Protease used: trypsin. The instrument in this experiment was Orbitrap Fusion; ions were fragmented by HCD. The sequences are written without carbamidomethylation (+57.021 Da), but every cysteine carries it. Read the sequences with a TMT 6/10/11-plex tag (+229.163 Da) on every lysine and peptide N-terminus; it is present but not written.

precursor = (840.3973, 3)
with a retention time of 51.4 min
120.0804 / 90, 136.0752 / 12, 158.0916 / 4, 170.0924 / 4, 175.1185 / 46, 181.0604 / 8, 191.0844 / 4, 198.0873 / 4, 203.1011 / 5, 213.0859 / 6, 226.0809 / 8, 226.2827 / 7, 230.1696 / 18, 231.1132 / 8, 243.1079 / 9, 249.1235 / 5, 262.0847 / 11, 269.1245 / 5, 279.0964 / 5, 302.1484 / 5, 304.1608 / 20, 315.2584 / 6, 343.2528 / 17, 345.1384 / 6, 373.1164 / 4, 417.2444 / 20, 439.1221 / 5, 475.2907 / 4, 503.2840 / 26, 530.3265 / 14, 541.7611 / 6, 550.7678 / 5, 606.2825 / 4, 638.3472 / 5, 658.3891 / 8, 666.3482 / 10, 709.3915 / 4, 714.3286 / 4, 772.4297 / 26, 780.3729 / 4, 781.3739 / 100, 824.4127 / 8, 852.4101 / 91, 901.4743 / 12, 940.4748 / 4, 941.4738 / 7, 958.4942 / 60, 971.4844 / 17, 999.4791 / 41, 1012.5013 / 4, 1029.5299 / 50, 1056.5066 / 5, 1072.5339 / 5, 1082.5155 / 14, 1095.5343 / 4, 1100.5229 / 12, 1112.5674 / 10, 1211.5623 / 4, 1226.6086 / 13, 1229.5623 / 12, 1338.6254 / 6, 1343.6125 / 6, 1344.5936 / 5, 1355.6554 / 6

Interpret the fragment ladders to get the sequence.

The neutral mass is 2518.170 Da for the 3+ precursor at m/z 840.3973.

Reading the y ions from the C-terminus, with water plus a proton (19.018) as the start:
y1 175.1185: +156.1007 = R
y2 304.1608: +129.0423 = E
y3 417.2444: +113.0836 = L/I
y4 530.3265: +113.0821 = L/I
y5 658.3891: +128.0626 = Q
y6 772.4297: +114.0406 = N
y7 901.4743: +129.0446 = E
y8 958.4942: +57.0199 = G
y9 1029.5299: +71.0357 = A
Step from the final y ion to the whole peptide (MH+): 1489.65 = a gap that this step does not resolve

b ladder (N-terminus first), start = proton (1.007):
b1 343.2528: +342.2455 = L/I with the terminal +229.16
b2 503.2840: +160.0312 = C(+57.02)
b3 666.3482: +163.0642 = Y
b4 781.3739: +115.0257 = D
b5 852.4101: +71.0362 = A
b6 999.4791: +147.0690 = F
b7 1100.5229: +101.0438 = T
b8 1229.5623: +129.0394 = E
b9 1343.6125: +114.0502 = N

From b 1343.6125, y 1029.5299 and the neutral mass: 147.04 = M(+15.99)

Matched peptide: LCYDAFTENM(ox)AGENQLLER. Calculated mass: 2518.167 Da. The ladders do not distinguish L from I.

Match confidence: confident
Marked peaks: 120.0804 Imm-F | 136.0752 Imm-Y | 158.0916 y1-NH3 | 175.1185 y1 | 230.1696 whole tag | 231.1132 internal FT-H2O | 243.1079 internal NQ | 249.1235 internal FT | 262.0847 internal NM(ox) | 279.0964 internal YD | 304.1608 y2 | 315.2584 a1 | 343.2528 b1 | 345.1384 internal TEN | 417.2444 y3 | 475.2907 a2 | 503.2840 b2 | 530.3265 y4 | 638.3472 a3 | 658.3891 y5 | 666.3482 b3 | 772.4297 y6 | 781.3739 b4 | 824.4127 a5 | 852.4101 b5 | 901.4743 y7 | 940.4748 y8-H2O | 941.4738 y8-NH3 | 958.4942 y8 | 971.4844 a6 | 999.4791 b6 | 1012.5013 y9-NH3 | 1029.5299 y9 | 1072.5339 a7 | 1082.5155 b7-H2O | 1100.5229 b7 | 1112.5674 y10-CH4SO | 1211.5623 b8-H2O | 1226.6086 y11-CH4SO | 1229.5623 b8 | 1343.6125 b9 | 1355.6554 y12-CH4SO